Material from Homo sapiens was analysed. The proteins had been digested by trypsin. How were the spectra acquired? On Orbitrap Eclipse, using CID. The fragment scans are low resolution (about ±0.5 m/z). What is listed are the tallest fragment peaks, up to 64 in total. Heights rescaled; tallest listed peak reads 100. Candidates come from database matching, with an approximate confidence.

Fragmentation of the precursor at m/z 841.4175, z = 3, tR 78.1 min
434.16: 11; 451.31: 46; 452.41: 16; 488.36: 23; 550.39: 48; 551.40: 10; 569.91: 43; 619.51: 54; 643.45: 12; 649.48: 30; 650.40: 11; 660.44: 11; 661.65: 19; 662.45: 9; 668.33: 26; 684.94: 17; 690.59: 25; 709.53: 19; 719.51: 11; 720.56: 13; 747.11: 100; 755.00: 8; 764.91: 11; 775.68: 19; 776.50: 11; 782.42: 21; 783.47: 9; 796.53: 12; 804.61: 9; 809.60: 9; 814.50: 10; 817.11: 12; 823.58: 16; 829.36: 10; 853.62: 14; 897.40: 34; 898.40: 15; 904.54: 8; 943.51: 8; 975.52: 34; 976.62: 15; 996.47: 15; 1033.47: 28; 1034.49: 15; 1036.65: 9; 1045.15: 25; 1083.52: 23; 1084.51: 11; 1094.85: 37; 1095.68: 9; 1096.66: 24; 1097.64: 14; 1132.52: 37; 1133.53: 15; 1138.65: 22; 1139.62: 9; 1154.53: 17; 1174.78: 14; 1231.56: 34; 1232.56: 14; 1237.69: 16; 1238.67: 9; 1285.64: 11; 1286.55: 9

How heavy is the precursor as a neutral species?
2521.231 Da, which is the difference m/z − 1.00728 multiplied by 3.

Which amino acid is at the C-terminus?
Arginine, symbol R.

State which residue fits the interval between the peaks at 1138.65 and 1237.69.
Here the gap is 99.04, a match for valine (V) with its residue mass of 99.07.

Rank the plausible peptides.
* (+304.21)-EILDEAYVMASVDNPHVC(+57.02)R (99%)

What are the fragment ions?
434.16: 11 y3; 451.31: 46 none; 452.41: 16 none; 488.36: 23 none; 550.39: 48 none; 551.40: 10 none; 569.91: 43 b7^2; 619.51: 54 b8^2; 643.45: 12 y11^2; 649.48: 30 none; 650.40: 11 none; 660.44: 11 b3; 661.65: 19 none; 662.45: 9 none; 668.33: 26 y5; 684.94: 17 b9^2; 690.59: 25 none; 709.53: 19 none; 719.51: 11 none; 720.56: 13 b10^2; 747.11: 100 none; 755.00: 8 b11-H2O^2; 764.91: 11 none; 775.68: 19 none; 776.50: 11 none; 782.42: 21 y6; 783.47: 9 y6 M+1; 796.53: 12 none; 804.61: 9 b12-H2O^2; 809.60: 9 none; 814.50: 10 none; 817.11: 12 none; 823.58: 16 none; 829.36: 10 none; 853.62: 14 none; 897.40: 34 y7; 898.40: 15 y7 M+1; 904.54: 8 b5; 943.51: 8 none; 975.52: 34 b6; 976.62: 15 none; 996.47: 15 y8; 1033.47: 28 none; 1034.49: 15 none; 1036.65: 9 none; 1045.15: 25 y18^2 or b16^2; 1083.52: 23 y9; 1084.51: 11 y9 M+1; 1094.85: 37 b17^2; 1095.68: 9 none; 1096.66: 24 none; 1097.64: 14 none; 1132.52: 37 none; 1133.53: 15 none; 1138.65: 22 b7; 1139.62: 9 b7 M+1; 1154.53: 17 y10; 1174.78: 14 b18^2; 1231.56: 34 none; 1232.56: 14 none; 1237.69: 16 b8; 1238.67: 9 b8 M+1; 1285.64: 11 y11; 1286.55: 9 y11 M+1

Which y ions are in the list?
y3, y5, y6, y7, y8, y9, y10 and y11.

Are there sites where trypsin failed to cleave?
No missed cleavages.

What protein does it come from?
Epidermal growth factor receptor (EGFR, P00533), residues 758 to 776.